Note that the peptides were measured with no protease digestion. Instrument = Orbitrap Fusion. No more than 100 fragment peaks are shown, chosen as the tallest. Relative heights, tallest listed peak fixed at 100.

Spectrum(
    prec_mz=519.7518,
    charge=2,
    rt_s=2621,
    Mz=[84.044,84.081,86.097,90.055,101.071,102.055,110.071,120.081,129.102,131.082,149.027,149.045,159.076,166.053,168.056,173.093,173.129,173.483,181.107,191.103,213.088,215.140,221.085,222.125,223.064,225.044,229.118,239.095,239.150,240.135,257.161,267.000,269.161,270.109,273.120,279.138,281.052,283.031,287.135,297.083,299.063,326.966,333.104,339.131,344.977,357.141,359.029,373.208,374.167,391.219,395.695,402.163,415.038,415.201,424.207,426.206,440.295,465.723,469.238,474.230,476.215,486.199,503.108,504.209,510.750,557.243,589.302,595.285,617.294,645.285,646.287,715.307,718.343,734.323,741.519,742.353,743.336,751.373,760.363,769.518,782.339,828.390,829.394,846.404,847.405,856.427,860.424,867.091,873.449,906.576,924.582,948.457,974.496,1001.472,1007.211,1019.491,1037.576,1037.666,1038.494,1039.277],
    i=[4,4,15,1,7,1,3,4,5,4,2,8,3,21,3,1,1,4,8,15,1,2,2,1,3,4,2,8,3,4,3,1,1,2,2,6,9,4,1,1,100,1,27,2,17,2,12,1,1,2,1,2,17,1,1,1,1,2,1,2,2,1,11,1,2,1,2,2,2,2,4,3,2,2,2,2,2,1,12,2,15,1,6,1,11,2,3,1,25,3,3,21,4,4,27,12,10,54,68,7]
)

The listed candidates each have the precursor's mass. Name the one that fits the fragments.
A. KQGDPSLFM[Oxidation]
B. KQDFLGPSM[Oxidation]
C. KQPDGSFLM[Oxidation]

C, namely KQPDGSFLM[Oxidation]. Totals of matched b and y ions: 5 for A, 4 for B and 8 for C.

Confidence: 0.99
Interpreted peaks:
166.053: y1
279.138: y2
426.206: y3
782.339: y7
257.161: b2
469.238: b4
760.363: b7
873.449: b8
102.055: y1-64
215.140: y2-64
718.343: y7-64
846.404: y8-64
239.150: b2-18
240.135: b2-17
595.285: b6-18
742.353: b7-18
743.336: b7-17
856.427: b8-17
510.750: precursor-18(2+)
1038.494: precursor
84.044: imm. Q-17
84.081: imm. K-17
86.097: imm. L/I
101.071: imm. Q
120.081: imm. F